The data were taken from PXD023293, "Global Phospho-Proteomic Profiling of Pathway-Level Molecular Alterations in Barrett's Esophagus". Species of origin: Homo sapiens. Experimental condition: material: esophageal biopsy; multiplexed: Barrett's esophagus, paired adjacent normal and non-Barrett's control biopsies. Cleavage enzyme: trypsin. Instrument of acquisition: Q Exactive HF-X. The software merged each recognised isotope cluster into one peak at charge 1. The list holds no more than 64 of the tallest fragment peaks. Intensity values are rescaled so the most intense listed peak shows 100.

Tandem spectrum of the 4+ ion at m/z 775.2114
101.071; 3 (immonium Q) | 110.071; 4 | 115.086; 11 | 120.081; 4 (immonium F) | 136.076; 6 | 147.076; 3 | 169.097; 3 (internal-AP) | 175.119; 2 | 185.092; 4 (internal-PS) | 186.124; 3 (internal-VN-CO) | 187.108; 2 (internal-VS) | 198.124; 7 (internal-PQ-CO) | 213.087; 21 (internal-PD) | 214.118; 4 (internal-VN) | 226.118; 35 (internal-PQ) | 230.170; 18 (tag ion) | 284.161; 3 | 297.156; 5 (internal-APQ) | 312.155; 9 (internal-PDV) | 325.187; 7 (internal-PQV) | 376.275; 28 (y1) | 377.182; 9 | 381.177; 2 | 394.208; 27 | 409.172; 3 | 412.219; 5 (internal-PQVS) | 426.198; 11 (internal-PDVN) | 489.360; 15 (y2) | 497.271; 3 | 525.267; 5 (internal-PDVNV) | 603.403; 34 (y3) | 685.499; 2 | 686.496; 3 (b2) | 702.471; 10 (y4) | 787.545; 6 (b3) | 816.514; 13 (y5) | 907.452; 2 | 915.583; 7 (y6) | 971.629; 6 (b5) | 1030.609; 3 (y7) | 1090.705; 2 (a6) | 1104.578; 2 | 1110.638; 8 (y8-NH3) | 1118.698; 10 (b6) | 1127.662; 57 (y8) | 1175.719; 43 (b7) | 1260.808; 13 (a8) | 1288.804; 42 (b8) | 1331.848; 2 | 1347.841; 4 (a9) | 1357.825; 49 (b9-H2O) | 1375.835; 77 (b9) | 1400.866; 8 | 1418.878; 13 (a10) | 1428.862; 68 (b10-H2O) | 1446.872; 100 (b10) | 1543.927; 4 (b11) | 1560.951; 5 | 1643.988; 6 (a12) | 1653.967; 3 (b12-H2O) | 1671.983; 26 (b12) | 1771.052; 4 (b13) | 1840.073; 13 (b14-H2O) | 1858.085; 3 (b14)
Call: (tmt)-VK(tmt)TPSFGISAPQVSIPDVNVNLK(tmt), 0.99
Theoretical neutral mass: 3096.8156 Da
Precursor error: +0.3 ppm
Intensity explained: 90%
Cleavages seen: 20 of 22
Source protein: Neuroblast differentiation-associated protein AHNAK (AHNAK, Q09666)
Observed mass: 3096.816 Da
Order taken from the database: V1-K2, P4-S5